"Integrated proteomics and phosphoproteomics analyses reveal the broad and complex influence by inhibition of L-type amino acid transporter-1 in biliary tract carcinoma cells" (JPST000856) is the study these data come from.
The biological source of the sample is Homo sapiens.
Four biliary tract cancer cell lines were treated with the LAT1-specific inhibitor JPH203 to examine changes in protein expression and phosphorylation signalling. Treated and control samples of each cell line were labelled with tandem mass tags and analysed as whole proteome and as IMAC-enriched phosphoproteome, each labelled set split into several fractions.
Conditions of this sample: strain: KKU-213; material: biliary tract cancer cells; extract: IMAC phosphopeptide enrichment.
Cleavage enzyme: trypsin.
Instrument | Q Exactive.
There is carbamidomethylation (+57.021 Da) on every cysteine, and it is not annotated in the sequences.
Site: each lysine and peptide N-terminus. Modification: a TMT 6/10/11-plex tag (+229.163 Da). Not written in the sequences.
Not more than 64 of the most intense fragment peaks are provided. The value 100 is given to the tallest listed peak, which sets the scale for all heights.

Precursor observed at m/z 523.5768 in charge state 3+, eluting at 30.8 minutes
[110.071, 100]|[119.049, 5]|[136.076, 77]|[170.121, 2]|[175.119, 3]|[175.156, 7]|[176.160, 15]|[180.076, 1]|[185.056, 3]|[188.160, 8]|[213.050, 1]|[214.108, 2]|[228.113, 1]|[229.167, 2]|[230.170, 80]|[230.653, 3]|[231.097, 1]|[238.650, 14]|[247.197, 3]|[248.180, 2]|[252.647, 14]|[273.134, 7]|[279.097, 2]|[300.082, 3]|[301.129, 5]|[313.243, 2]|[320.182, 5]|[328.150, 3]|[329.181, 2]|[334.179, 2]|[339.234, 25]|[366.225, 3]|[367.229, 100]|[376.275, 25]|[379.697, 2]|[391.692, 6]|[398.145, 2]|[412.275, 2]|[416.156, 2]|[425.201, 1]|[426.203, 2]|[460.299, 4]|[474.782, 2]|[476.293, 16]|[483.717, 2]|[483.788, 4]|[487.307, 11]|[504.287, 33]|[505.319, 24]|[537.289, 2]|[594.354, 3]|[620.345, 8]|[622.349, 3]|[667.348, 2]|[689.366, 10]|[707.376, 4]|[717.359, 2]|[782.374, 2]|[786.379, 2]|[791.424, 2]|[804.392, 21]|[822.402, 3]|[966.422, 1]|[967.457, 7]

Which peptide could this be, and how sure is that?
1. HHYDS[Phospho]DEK (confidence 0.99)

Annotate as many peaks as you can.
Imm-H 110.071
Imm-Y 136.076
tag ion 230.170
b2²⁺ 252.647
internal HY-CO 273.134
internal YD 279.097
internal HY 301.129
b3²⁺ 334.179
a1 339.234
b1 367.229
y1 376.275
b4²⁺ 391.692
internal HYD 416.156
b5-H3PO4²⁺ 426.203
a2 476.293
b6-H3PO4²⁺ 483.717
y2-H2O 487.307
b2 504.287
y2 505.319
y3 620.345
b3 667.348
y4-H3PO4 689.366
b4 782.374
y5-H3PO4 804.392
b6-H3PO4 966.422
y6-H3PO4 967.457

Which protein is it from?
ATP-dependent RNA helicase DDX50 (DDX50, Q9BQ39), residues 37 to 44.

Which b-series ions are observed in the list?
b1, b2, b3 and b4.

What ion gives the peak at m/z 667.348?
Ion b3 is the peak at m/z 667.348: the first 3 residues (HHY), charge 1+.